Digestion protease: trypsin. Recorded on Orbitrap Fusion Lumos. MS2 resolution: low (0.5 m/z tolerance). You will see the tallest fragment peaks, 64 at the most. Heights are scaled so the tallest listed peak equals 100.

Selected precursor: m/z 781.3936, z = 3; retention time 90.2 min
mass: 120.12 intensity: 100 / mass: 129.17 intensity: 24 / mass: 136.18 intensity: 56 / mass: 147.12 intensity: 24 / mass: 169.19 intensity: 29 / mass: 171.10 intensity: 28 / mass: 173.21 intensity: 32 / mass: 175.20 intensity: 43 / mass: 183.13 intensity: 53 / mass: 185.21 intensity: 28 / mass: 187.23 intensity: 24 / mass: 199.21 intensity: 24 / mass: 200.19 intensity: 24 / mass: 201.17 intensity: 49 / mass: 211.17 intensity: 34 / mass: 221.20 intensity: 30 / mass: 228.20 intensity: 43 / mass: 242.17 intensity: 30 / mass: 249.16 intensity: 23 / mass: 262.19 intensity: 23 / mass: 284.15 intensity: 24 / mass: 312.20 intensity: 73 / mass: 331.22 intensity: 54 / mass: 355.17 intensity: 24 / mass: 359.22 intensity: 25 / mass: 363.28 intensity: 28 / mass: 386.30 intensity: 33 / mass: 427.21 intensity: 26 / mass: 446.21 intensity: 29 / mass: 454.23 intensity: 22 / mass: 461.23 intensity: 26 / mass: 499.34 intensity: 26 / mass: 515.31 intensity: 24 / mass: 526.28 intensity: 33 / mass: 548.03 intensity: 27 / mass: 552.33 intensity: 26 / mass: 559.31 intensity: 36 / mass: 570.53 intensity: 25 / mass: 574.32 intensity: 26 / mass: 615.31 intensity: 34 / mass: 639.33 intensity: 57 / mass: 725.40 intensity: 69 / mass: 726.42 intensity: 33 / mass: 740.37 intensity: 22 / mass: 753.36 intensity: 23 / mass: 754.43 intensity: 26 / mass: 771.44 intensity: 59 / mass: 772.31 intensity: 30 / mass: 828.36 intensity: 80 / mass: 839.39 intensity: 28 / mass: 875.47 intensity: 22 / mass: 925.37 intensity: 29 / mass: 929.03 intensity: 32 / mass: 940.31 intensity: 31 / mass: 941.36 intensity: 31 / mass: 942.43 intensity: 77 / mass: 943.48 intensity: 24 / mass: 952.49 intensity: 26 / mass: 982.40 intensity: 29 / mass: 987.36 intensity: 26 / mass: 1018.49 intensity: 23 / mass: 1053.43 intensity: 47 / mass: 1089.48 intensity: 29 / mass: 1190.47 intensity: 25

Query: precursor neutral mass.
Subtract 1.00728 from the m/z and multiply the result by 3: 2341.159 Da.

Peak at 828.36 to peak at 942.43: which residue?
The spacing of 114.07 matches asparagine (N), whose residue mass is 114.04.

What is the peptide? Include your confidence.
LPPTMVIDDAVTFNGPDIDGVR, 0.99

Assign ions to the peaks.
imm. F 120.12; y1 175.20; a2 183.13; b2 211.17; y3 331.22; y7 2+ 386.30; y4 446.21; y5 559.31; b6 639.33; y7-H2O 753.36; y7-NH3 754.43; y7 771.44; y7 isotope 772.31; y8 828.36; y9-NH3 925.37; y9 942.43; y9 isotope 943.48; b9 982.40; y19 2+ 1018.49; b10 1053.43; y10 1089.48; y11 1190.47